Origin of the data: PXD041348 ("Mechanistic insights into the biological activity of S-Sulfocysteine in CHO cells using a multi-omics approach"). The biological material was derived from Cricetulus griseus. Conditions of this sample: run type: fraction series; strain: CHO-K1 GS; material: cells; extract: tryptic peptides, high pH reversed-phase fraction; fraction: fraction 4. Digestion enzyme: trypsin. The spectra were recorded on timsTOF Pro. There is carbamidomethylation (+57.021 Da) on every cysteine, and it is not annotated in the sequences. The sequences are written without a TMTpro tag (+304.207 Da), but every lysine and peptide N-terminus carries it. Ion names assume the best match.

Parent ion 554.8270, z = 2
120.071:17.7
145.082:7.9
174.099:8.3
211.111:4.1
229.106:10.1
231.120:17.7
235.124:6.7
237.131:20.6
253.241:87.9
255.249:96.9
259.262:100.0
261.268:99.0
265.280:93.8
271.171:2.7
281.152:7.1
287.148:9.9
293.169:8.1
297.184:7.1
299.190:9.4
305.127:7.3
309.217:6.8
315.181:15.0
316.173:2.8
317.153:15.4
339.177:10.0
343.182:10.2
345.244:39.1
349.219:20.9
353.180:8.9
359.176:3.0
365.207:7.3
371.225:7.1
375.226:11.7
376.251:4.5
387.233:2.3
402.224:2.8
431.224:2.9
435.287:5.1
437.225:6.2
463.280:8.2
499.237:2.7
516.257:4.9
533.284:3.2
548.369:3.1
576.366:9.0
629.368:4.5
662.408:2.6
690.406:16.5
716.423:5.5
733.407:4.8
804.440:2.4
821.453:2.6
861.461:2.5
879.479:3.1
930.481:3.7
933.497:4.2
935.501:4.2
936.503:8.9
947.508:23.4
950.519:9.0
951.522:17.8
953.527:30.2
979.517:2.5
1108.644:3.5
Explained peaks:
| m/z | ion |
|---|---|
| 533.284 | y4 |
| 733.407 | y6 |
| 376.251 | b1 |
| 463.280 | b2 |
| 576.366 | b3 |
| 690.406 | b4 |
| 821.453 | b5 |
| 402.224 | y3-NH3 |
| 516.257 | y4-NH3 |
| 315.181 | y5-NH3 2+ |
| 804.440 | b5-NH3 |
| 435.287 | a2 |
| 548.369 | a3 |
| 1108.644 | parent |
Assignment: ASINMLR
Estimated confidence: good, 90%
Modified residues: only the fixed ones | Elemental formula: C41[13C]7H86N12[15N]2O13S | Theoretical neutral mass: 1107.6395 Da | Precursor error: -0.1 ppm | Intensity explained: 9% | Order taken from the database: L6-R7